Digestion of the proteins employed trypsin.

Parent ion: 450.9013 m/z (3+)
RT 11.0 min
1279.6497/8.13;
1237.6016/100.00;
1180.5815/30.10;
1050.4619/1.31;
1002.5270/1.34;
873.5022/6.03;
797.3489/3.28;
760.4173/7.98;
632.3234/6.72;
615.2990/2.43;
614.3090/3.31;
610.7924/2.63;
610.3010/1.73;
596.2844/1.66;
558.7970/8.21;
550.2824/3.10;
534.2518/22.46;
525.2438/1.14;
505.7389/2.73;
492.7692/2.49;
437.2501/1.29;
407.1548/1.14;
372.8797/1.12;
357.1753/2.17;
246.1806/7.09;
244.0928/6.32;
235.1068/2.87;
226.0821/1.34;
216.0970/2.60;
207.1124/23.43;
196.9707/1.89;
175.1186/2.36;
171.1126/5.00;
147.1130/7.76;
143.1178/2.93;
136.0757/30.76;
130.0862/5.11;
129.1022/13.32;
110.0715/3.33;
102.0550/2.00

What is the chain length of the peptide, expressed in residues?
Residues: 11.

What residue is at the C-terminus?
K, that is, lysine.

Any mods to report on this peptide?
No, there is none to report.

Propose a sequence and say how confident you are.
AYNELKQEEVK (almost certain)

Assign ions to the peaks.
147.11 y1+ | 246.18 y2+ | 632.32 y5+ | 760.42 y6+ | 873.50 y7+ | 437.25 y7++ | 558.80 y9++ | 1279.65 y10+ | 235.11 b2+ | 129.10 y1-H2O+ | 130.09 y1-NH3+ | 614.31 y5-H2O+ | 615.30 y5-NH3+ | 492.77 y8-H2O++ | 550.28 y9-NH3++ | 207.11 a2+ | 357.18 internal-NEL | 407.15 internal-YNE | 102.06 immonium E | 136.08 immonium Y

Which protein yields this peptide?
NACHT domain-containing protein (SMACR_09911, A0A8S9A1C9), residues 131 to 141.

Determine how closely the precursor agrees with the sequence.
The calculated m/z is 450.9015, so the error is -0.5 ppm.

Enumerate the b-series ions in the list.
b2.